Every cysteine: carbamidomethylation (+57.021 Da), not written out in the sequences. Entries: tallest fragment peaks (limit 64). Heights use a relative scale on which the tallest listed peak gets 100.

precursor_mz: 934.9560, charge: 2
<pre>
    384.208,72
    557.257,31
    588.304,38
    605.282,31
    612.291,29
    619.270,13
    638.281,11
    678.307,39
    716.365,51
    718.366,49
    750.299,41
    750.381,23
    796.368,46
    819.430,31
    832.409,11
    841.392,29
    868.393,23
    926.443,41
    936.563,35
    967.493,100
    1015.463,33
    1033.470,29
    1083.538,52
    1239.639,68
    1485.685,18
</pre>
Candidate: GLNVMDTTAFTLSQENK (0.90)
Modifications: none; Chemical formula: C79H129N21O29S; Calculated mass: 1867.8986 Da; Mass error: -0.6 ppm; Explained intensity: 34%; Bonds covered: 5 of 16; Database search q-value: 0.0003; From protein: Uridylate kinase (pyrH, A0A1M5TEC9); Taxon: Flavobacterium johnsoniae; Stretches of unproven order: G1-V4, M5-D6, T7-F10, S13-K17
Explained peaks:
m/z 605.282: y5
m/z 718.366: y6
m/z 819.430: y7
m/z 1239.639: y11
m/z 1485.685: y13
m/z 841.392: y15-NH3++
m/z 612.291: b6-H2O
m/z 1033.470: b10-NH3
m/z 926.443: parent-NH3++

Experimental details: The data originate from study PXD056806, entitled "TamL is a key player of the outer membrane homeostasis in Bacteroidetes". The origin of the sample is Flavobacterium johnsoniae. Sample details: medium: CYE medium. The peptides come from proteins digested with trypsin. The instrument in this experiment was timsTOF Pro.